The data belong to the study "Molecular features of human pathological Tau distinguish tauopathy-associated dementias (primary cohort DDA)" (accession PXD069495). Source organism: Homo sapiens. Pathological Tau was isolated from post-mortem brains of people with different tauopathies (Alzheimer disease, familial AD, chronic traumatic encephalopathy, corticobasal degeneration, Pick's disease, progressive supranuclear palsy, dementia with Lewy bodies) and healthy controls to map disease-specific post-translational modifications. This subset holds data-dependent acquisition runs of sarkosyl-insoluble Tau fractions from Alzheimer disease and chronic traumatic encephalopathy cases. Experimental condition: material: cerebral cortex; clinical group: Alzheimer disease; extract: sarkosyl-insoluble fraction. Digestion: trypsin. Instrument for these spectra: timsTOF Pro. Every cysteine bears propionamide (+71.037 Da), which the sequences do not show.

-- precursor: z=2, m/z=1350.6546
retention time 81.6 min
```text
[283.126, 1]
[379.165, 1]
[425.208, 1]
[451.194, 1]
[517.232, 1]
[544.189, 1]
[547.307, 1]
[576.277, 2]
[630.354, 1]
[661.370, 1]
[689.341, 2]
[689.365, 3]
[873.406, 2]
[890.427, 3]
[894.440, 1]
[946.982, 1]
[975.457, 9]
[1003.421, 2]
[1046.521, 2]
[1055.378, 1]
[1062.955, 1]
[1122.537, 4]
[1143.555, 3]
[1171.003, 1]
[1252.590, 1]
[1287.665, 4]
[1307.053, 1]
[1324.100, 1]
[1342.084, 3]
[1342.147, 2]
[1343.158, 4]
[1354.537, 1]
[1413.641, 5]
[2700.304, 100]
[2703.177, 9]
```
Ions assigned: 547.307 y5, 975.457 y9, 1122.537 y10 +F, 1413.641 y12 +YQ, 689.365 b6, 890.427 b8 +SN, 1046.521 b10 +GV, 1287.665 b12 +QI, 873.406 b8-NH3, 1342.147 precursor-NH3++, 2700.304 precursor
Sequences that fit:
#1 LM[Oxidation]SELVSNGVQIYQFPTDDDTIAK: 0.90
Modifications: oxidation on M2
Elemental formula: C118H186N28O42S
Theoretical neutral mass: 2699.3000 Da
Taxon: Homo sapiens
Precursor neutral mass: 2699.295 Da
Residues the ladder does not order: L1-V6, S7-N8, G9-V10, Q11-I12, Y13-Q14, P16-D19, D20-K24